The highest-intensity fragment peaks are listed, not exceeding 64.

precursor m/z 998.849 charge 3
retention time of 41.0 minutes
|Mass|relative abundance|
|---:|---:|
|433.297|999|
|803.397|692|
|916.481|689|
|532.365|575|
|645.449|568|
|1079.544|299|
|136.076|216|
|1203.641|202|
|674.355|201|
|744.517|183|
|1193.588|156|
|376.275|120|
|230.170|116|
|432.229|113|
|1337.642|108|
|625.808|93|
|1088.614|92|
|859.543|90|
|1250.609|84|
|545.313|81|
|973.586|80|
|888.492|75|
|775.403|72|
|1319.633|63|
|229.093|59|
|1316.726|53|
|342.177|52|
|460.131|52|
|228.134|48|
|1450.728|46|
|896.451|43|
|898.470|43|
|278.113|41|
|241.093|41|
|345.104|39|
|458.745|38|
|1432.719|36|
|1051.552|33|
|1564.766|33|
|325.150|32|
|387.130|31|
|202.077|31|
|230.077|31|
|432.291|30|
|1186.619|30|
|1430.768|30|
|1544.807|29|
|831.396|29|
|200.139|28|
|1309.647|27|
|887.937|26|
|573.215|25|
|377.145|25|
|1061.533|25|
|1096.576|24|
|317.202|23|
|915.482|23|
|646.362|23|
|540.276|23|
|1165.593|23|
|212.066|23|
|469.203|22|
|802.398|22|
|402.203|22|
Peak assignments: 376.28 -> y1+ +K[TMT6plex], 433.30 -> y2+ +G, 532.37 -> y3+ +V, 645.45 -> y4+ +L, 744.52 -> y5+ +V, 859.54 -> y6+ +D, 973.59 -> y7+ +N, 1088.61 -> y8+ +D, 1203.64 -> y9+ +D, 1316.73 -> y10+ +L, 1430.77 -> y11+ +N, 1544.81 -> y12+ +N, 1096.58 -> y18++, 317.20 -> b1+ +[TMT6plex]-S, 432.23 -> b2+ +D, 545.31 -> b3+ +L, 674.36 -> b4+ +E, 803.40 -> b5+ +E, 916.48 -> b6+ +I, 1079.54 -> b7+ +Y, 1193.59 -> b8+ +N, 1250.61 -> b9+ +G, 1337.64 -> b10+ +S, 1450.73 -> b11+ +L, 1564.77 -> b12+ +N, 1186.62 -> y9-NH3+, 898.47 -> b6-H2O+, 1061.53 -> b7-H2O+, 1319.63 -> b10-H2O+, 1432.72 -> b11-H2O+, 646.36 -> a4+, 775.40 -> a5+, 888.49 -> a6+, 1051.55 -> a7+, 1165.59 -> a8+, 1309.65 -> a10+, 200.14 -> int(LN-CO), 228.13 -> int(LN), 229.09 -> int(NN), 230.08 -> int(DN), 278.11 -> int(YN), 342.18 -> int(LNN), 345.10 -> int(DDN), 460.13 -> int(DDND), 136.08 -> imm Y, 230.17 -> intact tag
Shortlist:
* [TMT6plex]-SDLEEIYNGSLNNLDDNDVLVGK[TMT6plex] 99%
PTMs: a TMT 6/10/11-plex tag on the N-terminus and a TMT 6/10/11-plex tag on K23
Formula: C123[13C]8H210N30[15N]2O47
Calculated mass: 2993.5235 Da
Intensity explained: 92%
Bonds covered: 22 of 22
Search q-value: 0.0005
Neutral mass: 2993.525 Da

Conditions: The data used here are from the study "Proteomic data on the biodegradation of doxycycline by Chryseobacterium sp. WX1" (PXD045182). Taxon: Chryseobacterium sp. P567. Sample conditions: strain: WX1; material: cells; time: 24 h; medium: doxycycline degradation medium. The proteins were cleaved with trypsin. MS/MS on Orbitrap Exploris 480, fragmentation by HCD.